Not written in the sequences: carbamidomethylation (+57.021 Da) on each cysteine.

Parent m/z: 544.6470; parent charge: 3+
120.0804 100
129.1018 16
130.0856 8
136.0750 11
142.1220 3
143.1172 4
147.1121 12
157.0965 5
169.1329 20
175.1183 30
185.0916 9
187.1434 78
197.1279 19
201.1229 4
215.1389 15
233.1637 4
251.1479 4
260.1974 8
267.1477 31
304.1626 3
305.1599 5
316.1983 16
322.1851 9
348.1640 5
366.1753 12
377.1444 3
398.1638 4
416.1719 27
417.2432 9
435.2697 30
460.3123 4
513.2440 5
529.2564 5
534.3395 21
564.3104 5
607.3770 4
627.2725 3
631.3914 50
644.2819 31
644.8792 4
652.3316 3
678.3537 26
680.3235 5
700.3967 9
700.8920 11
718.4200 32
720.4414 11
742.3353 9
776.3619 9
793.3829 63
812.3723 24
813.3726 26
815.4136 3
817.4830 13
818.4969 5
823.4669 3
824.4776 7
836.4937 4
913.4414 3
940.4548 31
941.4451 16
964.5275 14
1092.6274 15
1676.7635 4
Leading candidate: TIEPVKEDLFSLIK (secure)
PTMs: none
Precursor error: +0.6 ppm
Bonds covered: 9 of 13
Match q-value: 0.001
Neutral mass: 1630.919 Da
Ion assignments: 120.0804 = imm F, 187.1434 = y3^2, 678.3537 = b12-17^2, 197.1279 = b2-18, 129.1018 = y1-18, 215.1389 = b2, 1092.6274 = y9, 964.5275 = y8, 817.4830 = y7-18, 147.1121 = y1, 700.8920 = y12-17^2, 700.3967 = y12-18^2, 130.0856 = y1-17, 260.1974 = y2, 644.8792 = y11^2, 460.3123 = y4, 607.3770 = y5

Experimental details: The sample is from Mytilus edulis. The sample: material: digestive gland mitochondria; extract: phosphoprotein enrichment; treatment: normoxic control. Proteins were subjected to digestion with trypsin. Instrument = Q Exactive.